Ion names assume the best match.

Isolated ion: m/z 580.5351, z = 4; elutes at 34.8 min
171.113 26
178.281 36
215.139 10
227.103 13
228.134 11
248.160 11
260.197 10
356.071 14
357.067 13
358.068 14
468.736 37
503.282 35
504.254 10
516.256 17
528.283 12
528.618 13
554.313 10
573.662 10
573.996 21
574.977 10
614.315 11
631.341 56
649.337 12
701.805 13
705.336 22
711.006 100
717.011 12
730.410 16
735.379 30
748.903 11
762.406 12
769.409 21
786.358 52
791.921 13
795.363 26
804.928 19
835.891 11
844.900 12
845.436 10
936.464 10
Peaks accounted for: 260.197: y2, 503.282: y4, 631.341: y5, 730.410: y6, 845.436: y7, 717.011: y19 3+, 171.113: b2, 228.134: b3, 795.363: b15 2+, 844.900: b16 2+, 614.315: y5-NH3, 786.358: b15-H2O 2+, 835.891: b16-H2O 2+
Top candidate: GLGIEKDDTTVTDEDVQNELK
Confidence: 0.90
Lower-ranked matches: none
Molecular formula: C96H159N25O41
Calculated monoisotopic mass: 2318.1125 Da
Mass error: -0.5 ppm
Matched intensity: 36%
Source protein: Trigger factor (tig, P80698)
Residues: 123-143

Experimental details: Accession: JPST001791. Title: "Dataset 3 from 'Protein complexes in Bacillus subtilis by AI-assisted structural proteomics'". Taxonomy: Bacillus subtilis subsp. subtilis str. 168. Conditions of this sample: strain: 168; material: cells, soluble proteome; treatment: in-cell crosslinking with DSSO; extract: crosslinked peptides enriched by cation exchange and size exclusion chromatography. The protease here was trypsin. The experiment used Orbitrap Fusion Lumos as its mass spectrometer.